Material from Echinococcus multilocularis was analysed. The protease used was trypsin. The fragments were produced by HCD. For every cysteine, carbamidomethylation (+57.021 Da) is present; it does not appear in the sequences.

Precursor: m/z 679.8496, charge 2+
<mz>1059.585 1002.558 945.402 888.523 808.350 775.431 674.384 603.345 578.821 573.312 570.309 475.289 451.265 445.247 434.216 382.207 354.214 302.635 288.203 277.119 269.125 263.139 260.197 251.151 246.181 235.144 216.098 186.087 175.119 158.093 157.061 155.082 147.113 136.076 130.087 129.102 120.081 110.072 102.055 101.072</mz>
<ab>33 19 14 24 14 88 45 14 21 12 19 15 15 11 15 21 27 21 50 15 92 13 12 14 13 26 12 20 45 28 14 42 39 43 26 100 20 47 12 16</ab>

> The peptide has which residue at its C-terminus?
K, lysine.

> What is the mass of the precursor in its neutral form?
Using (m/z − 1.00728) × 2, the mass is 1357.685 Da.

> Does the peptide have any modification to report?
Nope.

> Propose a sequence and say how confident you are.
SDPGNLTAQNTLK
Probability correct: 99%
Also possible: n/a

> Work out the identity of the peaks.
m/z 101.07: imm Q
m/z 129.10: y1-H2O
m/z 130.09: y1-NH3
m/z 147.11: y1
m/z 260.20: y2
m/z 269.13: PGN internal
m/z 382.21: PGNL internal
m/z 475.29: y4
m/z 570.31: y11-NH3++
m/z 578.82: y11++
m/z 603.35: y5
m/z 674.38: y6
m/z 775.43: y7
m/z 888.52: y8
m/z 1002.56: y9
m/z 1059.59: y10